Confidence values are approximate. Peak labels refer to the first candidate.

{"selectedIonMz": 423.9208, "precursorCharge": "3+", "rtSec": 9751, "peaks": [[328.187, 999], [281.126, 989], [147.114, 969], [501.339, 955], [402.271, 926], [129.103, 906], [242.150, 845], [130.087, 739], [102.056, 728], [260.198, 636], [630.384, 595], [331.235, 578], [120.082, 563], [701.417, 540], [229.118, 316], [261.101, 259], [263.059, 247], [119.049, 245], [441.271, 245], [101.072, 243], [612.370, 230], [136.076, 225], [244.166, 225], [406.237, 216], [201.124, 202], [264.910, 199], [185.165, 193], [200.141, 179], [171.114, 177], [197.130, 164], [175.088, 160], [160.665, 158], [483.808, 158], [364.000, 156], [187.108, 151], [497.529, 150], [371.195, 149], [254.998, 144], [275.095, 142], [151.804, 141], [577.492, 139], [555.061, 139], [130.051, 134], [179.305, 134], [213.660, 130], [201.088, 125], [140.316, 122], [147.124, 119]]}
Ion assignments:
m/z 147.114: y1 +K
m/z 260.198: y2 +L
m/z 331.235: y3 +A
m/z 402.271: y4 +A
m/z 501.339: y5 +V
m/z 630.384: y6 +E
m/z 701.417: y7 +A
m/z 229.118: b2 +ID
m/z 328.187: b3 +V
m/z 441.271: b4 +L
m/z 129.103: y1-H2O
m/z 130.087: y1-NH3
m/z 612.370: y6-H2O
m/z 406.237: y8-H2O^2+
m/z 201.124: a2
m/z 171.114: internal VA
m/z 201.088: internal AE
m/z 242.150: internal LQ
m/z 371.195: internal AEVA
m/z 101.072: imm(Q)
m/z 102.056: imm(E)
First choice: IDVLQAEVAALK [high, 99%]
Theoretical neutral mass: 1268.7340 Da | Precursor error: +5.2 ppm | Explained intensity: 66% | Backbone bonds with an ion: 10 of 11 | Taxon: Homo sapiens | Measured neutral mass: 1268.741 Da | Order taken from the database: I1-D2

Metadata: The biological material was derived from Homo sapiens. Protease used: trypsin. Peptide fragmentation: HCD.